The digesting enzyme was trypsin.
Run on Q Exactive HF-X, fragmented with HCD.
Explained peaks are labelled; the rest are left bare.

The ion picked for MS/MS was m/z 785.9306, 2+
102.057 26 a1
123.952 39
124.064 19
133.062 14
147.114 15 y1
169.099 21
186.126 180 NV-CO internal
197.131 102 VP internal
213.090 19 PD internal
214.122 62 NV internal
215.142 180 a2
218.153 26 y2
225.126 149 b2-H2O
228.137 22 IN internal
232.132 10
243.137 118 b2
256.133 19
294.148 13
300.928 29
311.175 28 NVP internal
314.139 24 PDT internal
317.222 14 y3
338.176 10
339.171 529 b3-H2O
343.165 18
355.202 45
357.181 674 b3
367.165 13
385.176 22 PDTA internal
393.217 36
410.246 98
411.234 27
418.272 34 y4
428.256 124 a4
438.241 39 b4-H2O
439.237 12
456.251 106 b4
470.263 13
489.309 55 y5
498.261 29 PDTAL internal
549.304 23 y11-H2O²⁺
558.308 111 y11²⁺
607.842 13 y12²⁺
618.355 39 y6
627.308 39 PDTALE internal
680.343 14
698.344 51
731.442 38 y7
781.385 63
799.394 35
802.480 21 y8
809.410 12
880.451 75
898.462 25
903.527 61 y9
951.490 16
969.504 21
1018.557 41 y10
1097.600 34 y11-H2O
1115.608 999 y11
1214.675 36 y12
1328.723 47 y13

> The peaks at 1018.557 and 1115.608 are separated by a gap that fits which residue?
With a residue mass of 97.053, proline (P) matches the gap of 97.051.

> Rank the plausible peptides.
EINVPDTALEATVAK (confidence 0.99)

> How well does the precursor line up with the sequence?
The theoretical m/z is 785.9198, which gives an error of +13.8 ppm.

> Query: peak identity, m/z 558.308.
The m/z 558.308 peak is y11²⁺, meaning the last 11 residues (PDTALEATVAK), charge 2+.

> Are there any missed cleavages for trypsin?
It has none.

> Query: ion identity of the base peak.
The peak at m/z 1115.608 is y11: the last 11 residues (PDTALEATVAK), charge 1+.